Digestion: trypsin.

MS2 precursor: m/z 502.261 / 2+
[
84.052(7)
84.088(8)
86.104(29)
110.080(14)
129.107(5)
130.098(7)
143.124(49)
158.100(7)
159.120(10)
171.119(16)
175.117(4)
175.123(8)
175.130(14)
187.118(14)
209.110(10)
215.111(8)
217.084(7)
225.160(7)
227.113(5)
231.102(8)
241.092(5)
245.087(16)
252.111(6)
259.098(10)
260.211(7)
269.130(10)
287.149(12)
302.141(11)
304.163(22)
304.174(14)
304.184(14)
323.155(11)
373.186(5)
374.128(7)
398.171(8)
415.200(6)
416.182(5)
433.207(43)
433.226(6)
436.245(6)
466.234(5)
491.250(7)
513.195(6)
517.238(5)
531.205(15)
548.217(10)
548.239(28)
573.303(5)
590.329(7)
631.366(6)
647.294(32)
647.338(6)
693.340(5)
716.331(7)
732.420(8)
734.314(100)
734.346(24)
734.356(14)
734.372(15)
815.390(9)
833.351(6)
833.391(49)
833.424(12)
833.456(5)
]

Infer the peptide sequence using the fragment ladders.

The precursor appears at m/z 502.261 with charge 2+; its neutral mass is 1002.507 Da.

y ladder, starting at 19.018 for water plus a proton, read from the C-terminus:
y1 175.117: +156.099 = R
y2 304.163: +129.046 = E
y3 433.207: +129.044 = E
y4 548.239: +115.032 = D
y5 647.294: +99.055 = V
y6 734.346: +87.052 = S
Beyond the last y ion, up to the whole peptide (MH+): 269.17 = a gap that could be L/I + R

So far the sequence reads {269.17}SVDEER, with masses in place of the unread parts.

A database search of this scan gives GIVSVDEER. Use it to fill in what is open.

269.17 = GIV (calculated 269.174)
Its calculated mass is 1002.498 Da, and the precursor gives 1002.507.

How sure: high, 99%
Peaks accounted for:
175.12	y1
304.16	y2
415.20	y3-H2O
416.18	y3-NH3
433.21	y3
531.21	y4-NH3
548.24	y4
647.29	y5
716.33	y6-H2O
734.35	y6
815.39	y7-H2O
833.39	y7